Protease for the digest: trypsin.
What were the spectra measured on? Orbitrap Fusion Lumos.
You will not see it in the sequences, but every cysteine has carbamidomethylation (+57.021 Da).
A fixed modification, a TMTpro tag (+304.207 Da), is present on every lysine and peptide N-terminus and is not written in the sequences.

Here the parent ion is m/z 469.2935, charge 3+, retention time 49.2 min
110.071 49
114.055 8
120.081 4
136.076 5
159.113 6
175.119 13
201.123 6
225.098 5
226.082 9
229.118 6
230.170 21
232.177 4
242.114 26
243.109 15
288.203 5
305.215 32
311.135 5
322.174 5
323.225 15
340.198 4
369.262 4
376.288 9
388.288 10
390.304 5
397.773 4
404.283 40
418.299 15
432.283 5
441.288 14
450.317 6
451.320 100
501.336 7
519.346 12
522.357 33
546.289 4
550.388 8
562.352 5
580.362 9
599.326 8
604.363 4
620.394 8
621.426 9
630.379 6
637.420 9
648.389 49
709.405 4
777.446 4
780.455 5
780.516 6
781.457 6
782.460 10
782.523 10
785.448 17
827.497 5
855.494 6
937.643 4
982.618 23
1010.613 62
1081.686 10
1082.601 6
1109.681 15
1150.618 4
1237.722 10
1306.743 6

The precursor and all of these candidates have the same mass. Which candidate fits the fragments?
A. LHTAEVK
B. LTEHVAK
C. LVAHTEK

Answer: B, LTEHVAK.

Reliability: 0.99
Assigned peaks:
Imm-H: 110.07
tag ion: 305.22
a1: 390.30
b1: 418.30
y1: 451.32
b2-H2O: 501.34
b2: 519.35
y2: 522.36
a3: 620.39
y3: 621.43
b3-H2O: 630.38
b3: 648.39
b4: 785.45